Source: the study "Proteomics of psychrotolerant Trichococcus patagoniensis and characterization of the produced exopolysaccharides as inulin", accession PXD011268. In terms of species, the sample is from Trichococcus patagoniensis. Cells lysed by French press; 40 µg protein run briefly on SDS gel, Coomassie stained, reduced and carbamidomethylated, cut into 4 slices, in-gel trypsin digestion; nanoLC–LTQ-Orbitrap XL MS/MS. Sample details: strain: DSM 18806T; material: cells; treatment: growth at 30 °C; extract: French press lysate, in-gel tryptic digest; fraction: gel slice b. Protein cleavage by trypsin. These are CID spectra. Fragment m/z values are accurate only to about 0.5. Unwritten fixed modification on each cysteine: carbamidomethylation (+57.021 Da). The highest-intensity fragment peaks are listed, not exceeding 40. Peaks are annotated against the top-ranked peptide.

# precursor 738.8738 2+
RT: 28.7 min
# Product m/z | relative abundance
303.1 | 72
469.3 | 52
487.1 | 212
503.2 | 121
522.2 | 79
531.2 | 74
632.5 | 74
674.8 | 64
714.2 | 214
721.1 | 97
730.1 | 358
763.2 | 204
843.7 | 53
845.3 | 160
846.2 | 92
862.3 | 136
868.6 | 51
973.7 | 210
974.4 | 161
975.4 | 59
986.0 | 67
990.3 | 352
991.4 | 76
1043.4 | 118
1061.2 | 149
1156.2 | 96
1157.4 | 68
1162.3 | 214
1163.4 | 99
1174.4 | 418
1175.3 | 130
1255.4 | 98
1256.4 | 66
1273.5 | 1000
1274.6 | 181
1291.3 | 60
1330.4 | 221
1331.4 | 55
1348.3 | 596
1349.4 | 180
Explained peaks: [(303.1, "y3"), (503.2, "y5"), (763.2, "y7"), (862.3, "y8"), (990.3, "y9"), (1162.3, "y11"), (1291.3, "y12"), (1348.3, "y13"), (674.8, "y13^2"), (487.1, "b5"), (714.2, "b7"), (845.3, "b8"), (974.4, "b9"), (1061.2, "b10"), (531.2, "b10^2"), (1174.4, "b11"), (1273.5, "b12"), (1330.4, "b13"), (1043.4, "b10-18"), (1156.2, "b11-18"), (1255.4, "b12-18"), (730.1, "precursor-18^2"), (846.2, "b8 M+1"), (975.4, "b9 M+1"), (991.4, "y9 M+1"), (1163.4, "y11 M+1"), (1175.3, "b11 M+1"), (1274.6, "b12 M+1"), (1349.4, "y13 M+1")]
Best hit: KGEGDQVMESLVGK [very strong, 99%]
Elemental formula: C61H105N17O23S
Calculated mass: 1475.7290 Da
Matched intensity: 87%
Bonds covered: 12 of 13
Organism: Trichococcus patagoniensis
Order taken from the database: G4-D5